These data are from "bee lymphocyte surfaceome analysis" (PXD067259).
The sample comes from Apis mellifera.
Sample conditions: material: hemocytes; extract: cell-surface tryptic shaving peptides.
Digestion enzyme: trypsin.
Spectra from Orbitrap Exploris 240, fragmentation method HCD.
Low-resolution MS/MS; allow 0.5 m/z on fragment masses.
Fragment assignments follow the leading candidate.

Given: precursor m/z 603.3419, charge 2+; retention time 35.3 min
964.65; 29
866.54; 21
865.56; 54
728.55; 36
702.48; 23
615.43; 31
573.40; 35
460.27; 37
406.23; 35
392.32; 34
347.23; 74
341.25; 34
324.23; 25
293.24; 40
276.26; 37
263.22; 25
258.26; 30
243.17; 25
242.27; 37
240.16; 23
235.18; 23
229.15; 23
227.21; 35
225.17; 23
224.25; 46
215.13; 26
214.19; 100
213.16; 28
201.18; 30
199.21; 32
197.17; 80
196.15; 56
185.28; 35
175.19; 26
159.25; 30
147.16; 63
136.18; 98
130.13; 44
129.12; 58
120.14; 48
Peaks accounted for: 147.16 is y(1) | 276.26 is y(2) | 347.23 is y(3) | 460.27 is y(4) | 573.40 is y(5) | 702.48 is y(6) | 865.56 is y(7) | 964.65 is y(8) | 242.27 is b(2) | 341.25 is b(3) | 129.12 is y(1)-H2O | 258.26 is y(2)-H2O | 224.25 is b(2)-H2O | 324.23 is b(3)-NH3 | 214.19 is a(2) | 136.18 is imm Y | 866.54 is y(7) M+1
Likeliest peptide: QLVYELIAEK
ID confidence: secure
PTMs: none
Molecular formula: C56H92N12O17
Monoisotopic mass: 1204.6703 Da
Precursor error: -0.9 ppm
Matched intensity: 50%
Bonds covered: 8 of 9
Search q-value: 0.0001
Protein match: Far upstream element-binding protein 3 (552294, A0A7M7IG41)
Species: Apis mellifera
Observed mass: 1204.669 Da
Stretches of unproven order: Q1-L2